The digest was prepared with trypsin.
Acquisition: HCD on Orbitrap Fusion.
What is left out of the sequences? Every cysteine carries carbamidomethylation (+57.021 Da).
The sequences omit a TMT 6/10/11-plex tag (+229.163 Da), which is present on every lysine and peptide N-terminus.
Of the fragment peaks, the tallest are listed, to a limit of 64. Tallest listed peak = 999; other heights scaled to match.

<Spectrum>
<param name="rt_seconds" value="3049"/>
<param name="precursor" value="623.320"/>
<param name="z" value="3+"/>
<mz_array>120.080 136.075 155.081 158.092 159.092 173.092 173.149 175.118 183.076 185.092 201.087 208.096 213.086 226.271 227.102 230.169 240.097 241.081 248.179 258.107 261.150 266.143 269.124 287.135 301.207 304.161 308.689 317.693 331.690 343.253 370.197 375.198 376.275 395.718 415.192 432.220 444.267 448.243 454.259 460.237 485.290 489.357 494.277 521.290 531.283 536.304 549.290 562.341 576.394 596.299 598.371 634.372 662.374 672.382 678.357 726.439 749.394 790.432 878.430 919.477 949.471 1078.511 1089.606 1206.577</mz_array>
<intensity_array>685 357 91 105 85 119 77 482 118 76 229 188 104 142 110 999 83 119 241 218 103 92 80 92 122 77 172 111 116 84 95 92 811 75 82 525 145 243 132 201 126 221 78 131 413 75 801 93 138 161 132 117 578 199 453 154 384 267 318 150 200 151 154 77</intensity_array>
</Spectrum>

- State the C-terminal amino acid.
  That is arginine (R).

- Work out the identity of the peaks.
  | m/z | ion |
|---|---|
| 175.118 | y1 +R |
| 304.161 | y2 +E |
| 375.198 | y3 +A |
| 432.220 | y4 +G |
| 531.283 | y5 +V |
| 678.357 | y6 +F |
| 749.394 | y7 +A |
| 878.430 | y8 +E |
| 949.471 | y9 +A |
| 1078.511 | y10 +E |
| 1206.577 | y11 +Q |
| 301.207 | b1 +A |
| 448.243 | b2 +M(ox) |
| 549.290 | b3 +T |
| 662.374 | b4 +L |
| 790.432 | b5 +Q |
| 919.477 | b6 +E |
| 158.092 | y1-NH3 |
| 287.135 | y2-NH3 |
| 415.192 | y4-NH3 |
| 485.290 | b3-CH4SO |
| 598.371 | b4-CH4SO |
| 726.439 | b5-CH4SO |
| 521.290 | a3 |
| 173.092 | internal EA-CO |
| 183.076 | internal EA-H2O |
| 201.087 | internal EA |
| 240.097 | internal QE-H2O |
| 258.107 | internal QE |
| 120.080 | immonium F |
| 230.169 | whole tag |

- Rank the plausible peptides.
  AM(ox)TLQEAEAFVGAER
Confidence in the match: 0.99